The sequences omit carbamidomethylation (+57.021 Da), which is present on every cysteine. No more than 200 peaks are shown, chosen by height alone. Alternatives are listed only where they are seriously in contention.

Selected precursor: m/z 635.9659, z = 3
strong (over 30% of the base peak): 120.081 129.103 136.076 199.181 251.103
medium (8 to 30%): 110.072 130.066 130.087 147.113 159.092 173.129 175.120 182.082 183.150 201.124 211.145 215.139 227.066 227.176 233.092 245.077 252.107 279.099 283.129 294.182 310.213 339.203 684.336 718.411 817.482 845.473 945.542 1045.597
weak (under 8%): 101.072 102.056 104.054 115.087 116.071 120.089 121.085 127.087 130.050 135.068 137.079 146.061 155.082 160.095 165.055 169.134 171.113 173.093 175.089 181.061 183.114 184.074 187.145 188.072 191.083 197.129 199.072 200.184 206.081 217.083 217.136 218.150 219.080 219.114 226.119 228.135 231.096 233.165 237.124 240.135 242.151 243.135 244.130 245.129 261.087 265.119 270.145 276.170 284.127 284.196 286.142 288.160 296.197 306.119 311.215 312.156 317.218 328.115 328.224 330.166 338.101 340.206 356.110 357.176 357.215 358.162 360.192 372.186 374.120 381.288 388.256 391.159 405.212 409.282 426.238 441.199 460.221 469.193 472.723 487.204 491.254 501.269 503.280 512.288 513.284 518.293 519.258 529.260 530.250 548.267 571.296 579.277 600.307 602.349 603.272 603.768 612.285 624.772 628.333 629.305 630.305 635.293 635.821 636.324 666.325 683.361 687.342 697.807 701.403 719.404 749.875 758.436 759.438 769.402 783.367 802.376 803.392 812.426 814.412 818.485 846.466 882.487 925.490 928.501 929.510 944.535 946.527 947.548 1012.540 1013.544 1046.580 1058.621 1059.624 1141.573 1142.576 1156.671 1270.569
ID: DYEDEIESLKGDAFFK, probability 99%
Monoisotopic mass: 1904.8680 Da
Precursor error: +4.1 ppm
Bonds covered: 9 of 15
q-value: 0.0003
From protein: ELK domain-containing protein (NCU04826, Q7S6K9)
Position in protein: 767-782
Organism: Neurospora crassa
Order not shown by the fragments: D1-Y2, D4-I6, S8-L9, G11-D12, A13-F14
Fragment matches: 251.103 a2, 136.076 Imm-Y, 120.081 Imm-F, 129.103 y1-H2O, 147.113 y1, 252.107 a2 M+1, 684.336 y6, 130.087 y1-NH3, 294.182 y2, 279.099 b2, 102.056 Imm-E, 512.288 y4, 812.426 y7, 312.156 internal IES-H2O, 1012.540 y9, 374.120 internal EDE, 1141.573 y10, 356.110 internal EDE-H2O, 666.325 y6-H2O, 358.162 internal DEI, 121.085 Imm-F M+1, 137.079 Imm-Y M+1, 1013.544 y9 M+1, 1142.576 y10 M+1, 330.166 internal IES, 391.159 internal GDAF, 683.361 y12-H2O++, 261.087 b2-H2O, 749.875 y13++, 276.170 y2-H2O, 697.807 b12++, 571.296 y10++, 487.204 internal EDEI, 372.186 internal KGDA, 603.272 b10-NH3++, 603.768 b10-NH3++ M+1

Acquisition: Organism: Neurospora crassa. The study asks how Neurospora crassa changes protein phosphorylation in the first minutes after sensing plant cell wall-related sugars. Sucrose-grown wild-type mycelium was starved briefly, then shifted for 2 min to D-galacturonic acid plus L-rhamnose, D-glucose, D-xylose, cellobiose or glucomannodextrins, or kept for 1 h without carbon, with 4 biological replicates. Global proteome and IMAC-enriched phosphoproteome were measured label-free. The sample: strain: FGSC 2489; genotype: wild type; medium: Vogel's salts, pre-grown on 2% sucrose; treatment: cellobiose; dose: 0.5%; time: 2 minute. Enzyme: trypsin. MS used: Q Exactive.